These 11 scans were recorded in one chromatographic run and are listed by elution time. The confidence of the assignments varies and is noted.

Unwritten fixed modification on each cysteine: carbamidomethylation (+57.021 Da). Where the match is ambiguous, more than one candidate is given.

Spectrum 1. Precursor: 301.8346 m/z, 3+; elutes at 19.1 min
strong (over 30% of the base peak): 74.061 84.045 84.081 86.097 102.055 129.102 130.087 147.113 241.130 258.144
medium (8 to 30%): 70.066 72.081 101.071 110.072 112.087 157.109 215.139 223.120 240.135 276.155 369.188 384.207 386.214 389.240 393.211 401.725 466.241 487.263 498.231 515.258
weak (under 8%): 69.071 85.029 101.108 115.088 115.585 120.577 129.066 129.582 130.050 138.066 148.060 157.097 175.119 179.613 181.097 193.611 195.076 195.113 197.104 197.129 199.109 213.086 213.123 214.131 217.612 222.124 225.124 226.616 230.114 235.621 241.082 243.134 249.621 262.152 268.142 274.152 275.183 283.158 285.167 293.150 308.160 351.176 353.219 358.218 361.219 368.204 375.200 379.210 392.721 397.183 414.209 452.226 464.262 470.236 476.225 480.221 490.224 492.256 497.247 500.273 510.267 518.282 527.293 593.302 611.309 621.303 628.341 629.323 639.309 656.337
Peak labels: 147.113 -> y1 +K | 74.061 -> y1²⁺ | 276.155 -> y2 +E | 389.240 -> y3 +L | 518.282 -> y4 +E | 401.725 -> y6²⁺ +RQ | 129.582 -> b2²⁺ +TR | 386.214 -> b3 +Q | 193.611 -> b3²⁺ | 515.258 -> b4 +E | 628.341 -> b5 +L | 129.102 -> y1-H2O | 130.087 -> y1-NH3 | 258.144 -> y2-H2O | 500.273 -> y4-H2O | 392.721 -> y6-H2O²⁺ | 393.211 -> y6-NH3²⁺ | 241.130 -> b2-NH3 | 120.577 -> b2-H2O²⁺ | 368.204 -> b3-H2O | 369.188 -> b3-NH3 | 497.247 -> b4-H2O | 498.231 -> b4-NH3 | 249.621 -> b4-NH3²⁺ | 611.309 -> b5-NH3 | 358.218 -> a3 | 487.263 -> a4 | 215.139 -> int. EL-CO | 225.124 -> int. EL-H2O | 243.134 -> int. EL | 285.167 -> int. RQ | 414.209 -> int. RQE | 527.293 -> int. RQEL | 84.045 -> imm. E-H2O | 84.081 -> imm. K-NH3 | 86.097 -> imm. L/I | 101.071 -> imm. Q | 101.108 -> imm. K | 102.055 -> imm. E | 112.087 -> imm. R-NH3
Proposed peptide: TRQELEK
Certainty: 99%
Not ruled out: n/a
Matched intensity: 74%; Observed mass: 902.482 Da

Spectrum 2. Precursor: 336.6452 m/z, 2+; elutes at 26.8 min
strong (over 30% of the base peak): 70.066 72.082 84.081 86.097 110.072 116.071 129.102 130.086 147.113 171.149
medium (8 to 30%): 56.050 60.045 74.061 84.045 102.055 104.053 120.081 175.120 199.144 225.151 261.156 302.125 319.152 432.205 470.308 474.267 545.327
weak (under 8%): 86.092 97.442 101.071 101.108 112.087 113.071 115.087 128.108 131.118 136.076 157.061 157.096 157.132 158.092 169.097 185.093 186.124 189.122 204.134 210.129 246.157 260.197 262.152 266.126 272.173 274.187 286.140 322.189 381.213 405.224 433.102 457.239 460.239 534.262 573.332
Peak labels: none
Proposed peptide: none found
Observed mass: 671.276 Da

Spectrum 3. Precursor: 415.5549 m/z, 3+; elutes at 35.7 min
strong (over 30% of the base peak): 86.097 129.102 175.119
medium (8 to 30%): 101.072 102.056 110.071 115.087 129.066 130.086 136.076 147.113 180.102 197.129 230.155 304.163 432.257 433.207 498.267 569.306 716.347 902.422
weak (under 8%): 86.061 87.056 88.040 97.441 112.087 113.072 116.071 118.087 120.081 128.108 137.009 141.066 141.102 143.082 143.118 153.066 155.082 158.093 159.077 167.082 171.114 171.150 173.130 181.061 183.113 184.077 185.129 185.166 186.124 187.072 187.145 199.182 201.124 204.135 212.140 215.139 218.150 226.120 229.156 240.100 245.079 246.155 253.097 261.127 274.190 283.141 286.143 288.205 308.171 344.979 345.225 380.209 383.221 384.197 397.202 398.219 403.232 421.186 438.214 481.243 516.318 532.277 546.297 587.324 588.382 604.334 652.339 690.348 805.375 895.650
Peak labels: 175.119 -> y1 +R | 304.163 -> y2 +E | 433.207 -> y3 +E | 532.277 -> y4 +V | 690.348 -> y6 +GT | 805.375 -> y7 +D | 902.422 -> y8 +P | 215.139 -> b2 +IT | 158.093 -> y1-NH3 | 197.129 -> b2-H2O | 398.219 -> b8-NH3²⁺ | 187.145 -> a2 | 86.097 -> imm. L/I | 88.040 -> imm. D | 102.056 -> imm. E | 112.087 -> imm. R-NH3
Proposed peptide: ITKPDGTVEER
Certainty: 95%
Not ruled out: n/a
Matched intensity: 35%; Observed mass: 1243.643 Da

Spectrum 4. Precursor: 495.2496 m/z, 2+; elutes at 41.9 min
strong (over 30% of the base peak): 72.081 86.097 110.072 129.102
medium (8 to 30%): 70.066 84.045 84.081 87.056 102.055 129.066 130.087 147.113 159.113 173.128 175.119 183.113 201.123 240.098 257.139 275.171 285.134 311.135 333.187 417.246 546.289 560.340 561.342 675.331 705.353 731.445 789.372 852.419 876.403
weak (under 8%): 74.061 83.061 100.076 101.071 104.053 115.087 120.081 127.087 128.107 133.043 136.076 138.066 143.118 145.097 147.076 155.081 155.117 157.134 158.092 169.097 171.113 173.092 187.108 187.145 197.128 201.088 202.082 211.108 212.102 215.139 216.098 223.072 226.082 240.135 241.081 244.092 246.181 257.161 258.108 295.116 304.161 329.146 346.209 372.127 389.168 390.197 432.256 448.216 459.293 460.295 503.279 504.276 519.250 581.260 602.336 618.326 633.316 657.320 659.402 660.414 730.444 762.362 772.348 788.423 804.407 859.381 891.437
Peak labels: 175.119 -> y1 +R | 304.161 -> y2 +E | 417.246 -> y3 +L | 546.289 -> y4 +E | 675.331 -> y5 +E | 789.372 -> y6 +N | 876.403 -> y7 +S | 201.123 -> b2 +LS | 158.092 -> y1-NH3 | 657.320 -> y5-H2O | 772.348 -> y6-NH3 | 859.381 -> y7-NH3 | 183.113 -> b2-H2O | 173.128 -> a2 | 84.045 -> imm. E-H2O | 86.097 -> imm. L/I | 87.056 -> imm. N | 102.055 -> imm. E
Proposed peptide: LSNEELER
Certainty: 99%
Not ruled out: n/a
Matched intensity: 35%; Observed mass: 988.485 Da
Further peaks fit a co-eluting peptide: EQAVTLAQK, charge 2, m/z 494.28; its peaks: 147.113 -> y1 | 258.108 -> b2 | 275.171 -> y2 | 329.146 -> b3 | 346.209 -> y3 | 459.293 -> y4 | 560.340 -> y5 | 730.444 -> y7

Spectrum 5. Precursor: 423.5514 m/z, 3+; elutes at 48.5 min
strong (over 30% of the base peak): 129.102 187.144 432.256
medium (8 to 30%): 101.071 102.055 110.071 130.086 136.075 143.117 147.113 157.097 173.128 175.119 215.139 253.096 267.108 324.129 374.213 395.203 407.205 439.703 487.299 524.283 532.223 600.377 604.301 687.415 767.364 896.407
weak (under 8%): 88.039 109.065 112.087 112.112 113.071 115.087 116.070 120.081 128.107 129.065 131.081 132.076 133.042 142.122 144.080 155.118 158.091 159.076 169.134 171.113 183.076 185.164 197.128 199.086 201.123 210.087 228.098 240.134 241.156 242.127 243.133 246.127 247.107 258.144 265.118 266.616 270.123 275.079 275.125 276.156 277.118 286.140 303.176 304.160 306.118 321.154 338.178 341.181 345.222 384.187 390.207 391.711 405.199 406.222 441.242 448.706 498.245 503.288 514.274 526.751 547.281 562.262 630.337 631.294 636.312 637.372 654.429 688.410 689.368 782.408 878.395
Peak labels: none
Proposed peptide: not identified
Observed mass: 1267.632 Da

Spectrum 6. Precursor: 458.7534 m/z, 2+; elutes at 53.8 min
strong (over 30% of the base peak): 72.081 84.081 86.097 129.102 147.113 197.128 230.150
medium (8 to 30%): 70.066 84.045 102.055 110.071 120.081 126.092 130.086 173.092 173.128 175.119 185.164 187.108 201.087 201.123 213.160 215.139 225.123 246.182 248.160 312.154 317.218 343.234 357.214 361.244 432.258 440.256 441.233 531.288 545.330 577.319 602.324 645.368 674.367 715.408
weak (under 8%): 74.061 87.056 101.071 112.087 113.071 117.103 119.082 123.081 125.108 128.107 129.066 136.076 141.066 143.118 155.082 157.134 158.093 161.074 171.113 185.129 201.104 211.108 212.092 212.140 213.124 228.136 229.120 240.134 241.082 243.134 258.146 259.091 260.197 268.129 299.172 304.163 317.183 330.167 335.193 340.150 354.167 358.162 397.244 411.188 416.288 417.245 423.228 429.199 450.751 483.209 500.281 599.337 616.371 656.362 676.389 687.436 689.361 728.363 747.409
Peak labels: 147.113 -> y1 +K | 246.182 -> y2 +V | 317.218 -> y3 +A | 416.288 -> y4 +V | 545.330 -> y5 +E | 674.367 -> y6 +E | 243.134 -> b2 +EL | 129.102 -> y1-H2O | 130.086 -> y1-NH3 | 656.362 -> y6-H2O | 225.123 -> b2-H2O | 354.167 -> b3-H2O | 483.209 -> b4-H2O | 102.055 -> a1 | 215.139 -> a2 | 340.150 -> int. EEV-H2O | 358.162 -> int. EEV | 429.199 -> int. EEVA | 72.081 -> imm. V | 84.045 -> imm. E-H2O | 84.081 -> imm. K-NH3 | 86.097 -> imm. L/I
Proposed peptide: ELEEVAVK
Certainty: 95%
Not ruled out: n/a
Matched intensity: 40%; Observed mass: 915.492 Da

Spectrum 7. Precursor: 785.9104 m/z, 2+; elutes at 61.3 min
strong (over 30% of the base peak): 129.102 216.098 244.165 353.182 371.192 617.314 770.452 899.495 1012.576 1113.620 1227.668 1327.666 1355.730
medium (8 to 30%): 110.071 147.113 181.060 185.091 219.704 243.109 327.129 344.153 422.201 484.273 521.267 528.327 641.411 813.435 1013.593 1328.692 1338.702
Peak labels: 147.113 -> y1 +K | 244.165 -> y2 +P | 528.327 -> y4 +RQ | 641.411 -> y5 +L | 770.452 -> y6 +E | 899.495 -> y7 +E | 1012.576 -> y8 +L | 1113.620 -> y9 +T | 1227.668 -> y10 +N | 1355.730 -> y11 +Q | 216.098 -> b2 +SQ | 344.153 -> b3 +Q | 1327.666 -> b11 | 129.102 -> y1-H2O | 1338.702 -> y11-NH3 | 327.129 -> b3-NH3 | 243.109 -> int. QN
Proposed peptide: SQQNTLEELRQPK
Certainty: 99%
Not ruled out: n/a
Matched intensity: 69%; Observed mass: 1569.806 Da

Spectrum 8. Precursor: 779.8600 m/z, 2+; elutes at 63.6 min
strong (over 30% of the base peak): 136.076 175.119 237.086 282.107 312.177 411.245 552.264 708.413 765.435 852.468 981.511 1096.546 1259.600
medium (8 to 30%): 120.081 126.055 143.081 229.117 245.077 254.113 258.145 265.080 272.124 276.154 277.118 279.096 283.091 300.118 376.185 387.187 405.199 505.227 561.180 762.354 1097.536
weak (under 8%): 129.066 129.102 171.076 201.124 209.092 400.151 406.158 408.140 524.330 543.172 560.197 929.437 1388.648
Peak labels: none
Proposed peptide: no reliable match
Observed mass: 1557.705 Da

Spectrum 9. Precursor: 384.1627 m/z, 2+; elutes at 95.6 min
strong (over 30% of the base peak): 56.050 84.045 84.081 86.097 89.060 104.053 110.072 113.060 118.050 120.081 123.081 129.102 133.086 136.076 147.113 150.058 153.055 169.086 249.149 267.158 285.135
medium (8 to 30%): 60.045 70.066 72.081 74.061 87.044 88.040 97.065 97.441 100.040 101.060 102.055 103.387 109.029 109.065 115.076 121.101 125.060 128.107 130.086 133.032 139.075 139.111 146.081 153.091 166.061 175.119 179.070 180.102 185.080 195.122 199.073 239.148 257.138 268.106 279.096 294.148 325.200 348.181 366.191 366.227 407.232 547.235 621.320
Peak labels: none
Proposed peptide: no peptide assigned
Observed mass: 766.311 Da

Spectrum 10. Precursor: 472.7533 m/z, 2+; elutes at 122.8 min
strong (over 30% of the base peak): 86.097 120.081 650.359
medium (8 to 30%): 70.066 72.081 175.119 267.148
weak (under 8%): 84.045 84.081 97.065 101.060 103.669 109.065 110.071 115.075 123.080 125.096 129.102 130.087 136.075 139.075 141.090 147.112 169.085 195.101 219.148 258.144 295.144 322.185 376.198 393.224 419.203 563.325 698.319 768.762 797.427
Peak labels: 175.119 -> y1 +R | 393.224 -> y3 +FA | 563.325 -> y5 +GI | 650.359 -> y6 +S | 797.427 -> y7 +F | 295.144 -> b2 +FF | 376.198 -> y3-NH3 | 267.148 -> a2 | 258.144 -> int. SGI | 86.097 -> imm. L/I | 120.081 -> imm. F
Proposed peptide: FFSGIFAR
Certainty: 98%
Not ruled out: n/a
Matched intensity: 68%; Observed mass: 943.492 Da

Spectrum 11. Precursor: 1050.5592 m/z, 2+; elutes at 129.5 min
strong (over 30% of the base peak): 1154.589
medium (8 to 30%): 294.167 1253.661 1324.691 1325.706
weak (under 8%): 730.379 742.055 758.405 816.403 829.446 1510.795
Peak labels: 816.403 -> y7 | 1154.589 -> y10 +PLQ | 1253.661 -> y11 +V | 1324.691 -> y12 +A | 1510.795 -> y14 +SV | 758.405 -> b7-H2O | 829.446 -> b8-H2O
Proposed peptide: LVTFESVAVPLQQGAEQQR
Certainty: 90%
Not ruled out: n/a
Matched intensity: 79%; Observed mass: 2099.104 Da

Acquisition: Organism of origin: Mus musculus. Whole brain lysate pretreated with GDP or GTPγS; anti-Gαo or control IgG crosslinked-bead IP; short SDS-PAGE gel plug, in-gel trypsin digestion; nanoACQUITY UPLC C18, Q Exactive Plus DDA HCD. Sample details: material: whole brain lysate immunoprecipitate; treatment: anti-Gαo IP, GTPγS; dose: 100 µM nucleotide; extract: gel plug in-gel tryptic digest. Proteins were cut into peptides with trypsin. Data were collected on Q Exactive Plus.